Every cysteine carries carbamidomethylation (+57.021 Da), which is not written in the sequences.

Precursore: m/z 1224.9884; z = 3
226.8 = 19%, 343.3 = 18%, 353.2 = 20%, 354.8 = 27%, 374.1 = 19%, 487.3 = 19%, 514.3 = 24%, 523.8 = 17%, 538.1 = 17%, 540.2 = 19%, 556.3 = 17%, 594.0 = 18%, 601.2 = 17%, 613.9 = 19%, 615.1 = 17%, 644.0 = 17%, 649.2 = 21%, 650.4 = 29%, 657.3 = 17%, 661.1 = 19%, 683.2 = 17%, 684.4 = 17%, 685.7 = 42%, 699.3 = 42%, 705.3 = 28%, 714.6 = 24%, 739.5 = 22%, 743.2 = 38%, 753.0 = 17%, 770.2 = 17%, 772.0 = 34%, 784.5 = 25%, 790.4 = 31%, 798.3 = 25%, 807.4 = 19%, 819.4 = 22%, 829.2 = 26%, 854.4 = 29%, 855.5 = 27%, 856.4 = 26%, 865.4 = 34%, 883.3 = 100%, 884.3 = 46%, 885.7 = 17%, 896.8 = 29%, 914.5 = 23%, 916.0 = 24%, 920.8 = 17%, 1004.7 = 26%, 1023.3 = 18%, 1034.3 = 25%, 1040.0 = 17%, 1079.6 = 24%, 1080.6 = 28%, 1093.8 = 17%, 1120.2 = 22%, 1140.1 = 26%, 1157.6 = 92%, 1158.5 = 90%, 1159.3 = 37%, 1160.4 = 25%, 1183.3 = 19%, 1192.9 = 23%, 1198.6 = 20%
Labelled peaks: y11 (1157.6), b7 (770.2), b8 +L (883.3), b10 +PV (1079.6), b10²⁺ (540.2), b11²⁺ +F (613.9), b13²⁺ +AV (699.3), y3-NH3 (374.1), y25³⁺ or b8-H2O (865.4), b8 13C (884.3)
Possible peptides:
1. KLVENVSLPVFAVSLGAVESILSYPATMSHAAM(+15.99)PK, 45%
2. KLVENVSLPVFAVSLGAVESILSYPATM(+15.99)SHAAMPK, 40%
Species: Bacillus subtilis

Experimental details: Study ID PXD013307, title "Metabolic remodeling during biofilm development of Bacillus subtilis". This one is from Bacillus subtilis subsp. subtilis NCIB 3610 = ATCC 6051 = DSM 10. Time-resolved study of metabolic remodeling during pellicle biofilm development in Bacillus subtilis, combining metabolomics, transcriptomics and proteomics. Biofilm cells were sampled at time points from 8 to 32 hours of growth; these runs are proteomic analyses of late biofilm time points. Sample details: strain: NCIB 3610; material: pellicle biofilm cells; time: 28 h. Proteins were digested with trypsin. The data were collected using HCD fragmentation. Fragment tolerance: 0.5 m/z.